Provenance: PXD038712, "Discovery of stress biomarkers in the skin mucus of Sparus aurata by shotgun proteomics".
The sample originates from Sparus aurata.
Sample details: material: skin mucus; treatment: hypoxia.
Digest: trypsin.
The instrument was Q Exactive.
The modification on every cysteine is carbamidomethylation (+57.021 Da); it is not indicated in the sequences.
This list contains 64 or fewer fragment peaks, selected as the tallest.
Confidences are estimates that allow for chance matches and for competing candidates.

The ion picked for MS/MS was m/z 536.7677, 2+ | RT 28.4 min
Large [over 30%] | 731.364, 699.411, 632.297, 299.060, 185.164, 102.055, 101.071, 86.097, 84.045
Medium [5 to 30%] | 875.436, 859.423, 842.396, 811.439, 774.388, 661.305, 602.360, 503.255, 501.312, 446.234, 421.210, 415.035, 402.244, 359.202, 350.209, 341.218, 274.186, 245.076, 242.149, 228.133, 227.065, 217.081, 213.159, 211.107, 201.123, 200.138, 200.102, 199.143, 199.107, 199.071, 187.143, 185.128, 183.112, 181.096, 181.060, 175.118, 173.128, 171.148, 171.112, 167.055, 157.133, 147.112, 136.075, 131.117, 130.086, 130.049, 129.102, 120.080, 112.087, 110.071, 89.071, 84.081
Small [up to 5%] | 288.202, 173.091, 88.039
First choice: EDEPTVQVR
Confidence: secure
Other candidates: n/a
Formula: C44H73N13O18
Calculated monoisotopic mass: 1071.5197 Da
Share of listed intensity explained: 32%
Protein match: Trichohyalin-like (LOC115580185, A0A671TIU8)
Observed mass: 1071.521 Da
Residues the ladder does not order: E1-D2
Ions assigned:
immonium E-H2O 84.045
immonium D 88.039
immonium Q 101.071
a1 102.055
immonium R-NH3 112.087
y1 175.118
a2 217.081
b2-H2O 227.065
b2 245.076
y2 274.186
y6++ 350.209
y3 402.244
y4 501.312
y5 602.360
y6 699.411
Further peaks fit a co-eluting peptide: VLQVEGSPSR, 2+, precursor 536.29. Ions: b2 213.159, b3 341.218, y3 359.202, y4 446.234, y5 503.255, y6 632.297, y7 731.364, y8 859.423